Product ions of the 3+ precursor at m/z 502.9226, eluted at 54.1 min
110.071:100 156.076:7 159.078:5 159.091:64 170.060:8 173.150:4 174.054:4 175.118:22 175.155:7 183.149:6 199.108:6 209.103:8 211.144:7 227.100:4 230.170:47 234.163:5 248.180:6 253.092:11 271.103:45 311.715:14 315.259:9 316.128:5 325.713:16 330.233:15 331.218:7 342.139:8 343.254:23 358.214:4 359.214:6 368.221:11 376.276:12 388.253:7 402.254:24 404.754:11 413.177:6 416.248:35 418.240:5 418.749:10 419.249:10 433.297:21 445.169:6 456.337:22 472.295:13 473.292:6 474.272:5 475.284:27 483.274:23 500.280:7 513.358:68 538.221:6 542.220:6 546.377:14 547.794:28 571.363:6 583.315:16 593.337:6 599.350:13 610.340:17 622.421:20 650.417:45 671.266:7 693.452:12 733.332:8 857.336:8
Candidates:
1. [TMT6plex]-LLGHWEEAAHD - secure
Elemental formula: C65[13C]4H100N17[15N]O20 | Calculated monoisotopic mass: 1505.7466 Da | Matched intensity: 61% | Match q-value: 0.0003 | Cleavage: one end was not made by the enzyme
Fragment assignments: 110.071 -> imm(H); 513.358 -> b3; 159.091 -> imm(W); 230.170 -> whole tag; 271.103 -> y2; 650.417 -> b4; 547.794 -> b7(2+); 483.274 -> b6(2+); 343.254 -> b1; 456.337 -> b2; 622.421 -> a4; 583.315 -> b8(2+); 325.713 -> b4(2+); 253.092 -> y2-H2O; 419.249 -> b5(2+)+i; 418.749 -> b5(2+); 315.259 -> a1; 209.103 -> internal-AH; 342.139 -> y3; 857.336 -> y7; 671.266 -> y6; 542.220 -> y5; 445.169 -> internal-WEE; 413.177 -> y4; 474.272 -> b6-H2O(2+); 316.128 -> internal-WE

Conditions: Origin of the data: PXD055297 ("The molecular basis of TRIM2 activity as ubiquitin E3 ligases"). Species listed for the study: Homo sapiens and Mus musculus. Recorded for this sample: method: TMT isobaric labelling, high pH reversed-phase fractionation, nanoLC-MS/MS DDA; fraction: fraction 11. Proteins were subjected to digestion with trypsin. For these spectra the fragmentation method was HCD.